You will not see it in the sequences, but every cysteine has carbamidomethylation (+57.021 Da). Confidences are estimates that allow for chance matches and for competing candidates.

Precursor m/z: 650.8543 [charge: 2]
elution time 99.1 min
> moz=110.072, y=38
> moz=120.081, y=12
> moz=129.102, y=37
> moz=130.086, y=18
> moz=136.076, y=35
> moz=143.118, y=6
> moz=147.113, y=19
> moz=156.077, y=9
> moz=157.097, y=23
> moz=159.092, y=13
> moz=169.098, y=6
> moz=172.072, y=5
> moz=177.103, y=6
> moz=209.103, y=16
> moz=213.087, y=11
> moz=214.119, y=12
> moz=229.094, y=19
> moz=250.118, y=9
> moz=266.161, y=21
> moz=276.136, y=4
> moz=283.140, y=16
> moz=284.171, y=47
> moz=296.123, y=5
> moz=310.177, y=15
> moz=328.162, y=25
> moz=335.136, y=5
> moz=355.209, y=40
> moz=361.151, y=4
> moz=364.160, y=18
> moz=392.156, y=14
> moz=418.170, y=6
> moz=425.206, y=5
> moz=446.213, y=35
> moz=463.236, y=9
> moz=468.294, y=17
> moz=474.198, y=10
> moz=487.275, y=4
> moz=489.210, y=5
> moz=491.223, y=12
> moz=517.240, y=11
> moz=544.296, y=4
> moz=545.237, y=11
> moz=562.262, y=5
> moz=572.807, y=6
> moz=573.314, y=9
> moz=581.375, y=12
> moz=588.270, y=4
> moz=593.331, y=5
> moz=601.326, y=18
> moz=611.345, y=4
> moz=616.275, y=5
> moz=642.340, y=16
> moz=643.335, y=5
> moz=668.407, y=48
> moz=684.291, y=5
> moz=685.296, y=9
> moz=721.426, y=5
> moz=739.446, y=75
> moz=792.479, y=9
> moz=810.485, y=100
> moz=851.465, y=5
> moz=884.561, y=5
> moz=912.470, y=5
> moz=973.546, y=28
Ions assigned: 110.072: immonium H, 129.102: a2, 130.086: y1-NH3, 136.076: immonium Y, 147.113: y1, 157.097: b2, 172.072: internal GN, 209.103: internal AH, 214.119: b3, 229.094: internal GGN, 266.161: y2-H2O, 284.171: y2, 328.162: b4, 335.136: internal GNY, 355.209: y3, 392.156: internal GGNY, 468.294: y4, 474.198: b5-NH3, 487.275: y9++, 491.223: b5, 544.296: y10++, 545.237: b6-NH3, 562.262: b6, 572.807: y11++, 581.375: y5, 601.326: y12++, 616.275: b7-NH3, 642.340: prec-NH3++, 668.407: y6, 721.426: y7-H2O, 739.446: y7, 792.479: y8-H2O, 810.485: y8, 973.546: y9
Peptide matches:
1. VGGNYAASLLAHK - high
Modified residues: none | Elemental formula: C58H93N17O17 | Matched intensity: 75% | Cleavages seen: 12 of 12 | Species: Helicobacter pylori | Precursor neutral mass: 1299.694 Da

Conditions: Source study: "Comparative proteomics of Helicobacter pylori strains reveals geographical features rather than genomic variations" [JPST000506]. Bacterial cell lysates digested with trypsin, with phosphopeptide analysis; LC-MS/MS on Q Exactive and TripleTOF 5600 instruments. Conditions of this sample: organism: Helicobacter pylori. The proteins underwent trypsin digestion.